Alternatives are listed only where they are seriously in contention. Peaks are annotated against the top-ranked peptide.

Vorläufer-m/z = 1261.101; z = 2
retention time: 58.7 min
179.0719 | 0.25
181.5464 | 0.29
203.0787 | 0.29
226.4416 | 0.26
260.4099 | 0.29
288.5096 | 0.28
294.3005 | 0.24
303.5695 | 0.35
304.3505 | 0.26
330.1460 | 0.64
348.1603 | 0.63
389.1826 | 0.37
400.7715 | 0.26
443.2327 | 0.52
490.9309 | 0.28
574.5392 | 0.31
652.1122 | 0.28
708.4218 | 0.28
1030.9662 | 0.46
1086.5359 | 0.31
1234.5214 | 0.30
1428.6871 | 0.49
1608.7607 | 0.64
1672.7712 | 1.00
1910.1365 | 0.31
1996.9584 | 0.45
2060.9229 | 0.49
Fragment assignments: {"y16": 1672.7712, "b3-H2O": 330.1460, "b3": 348.1603, "b4-H2O": 443.2327, "y14": 1428.6871, "y19": 2060.9229, "y19 2+": 1030.9662, "y19-CH4SO": 1996.9584, "internal PYQ": 389.1826, "y10": 1086.5359}
Match: VM[Oxidation]TIPYQPM[Oxidation]PASSPVIC[Propionamide]AGGQDR
Assignment confidence: 60%
Alternative assignments: other, 40%
Precursor neutral mass: 2520.187 Da

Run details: The biological material was derived from Bos taurus. Recorded for this sample: strain: German Holstein; material: kidney cortex and medulla; medium: total mixed ration, 15% crude protein. Protease used: trypsin. Instrument: Q Exactive HF.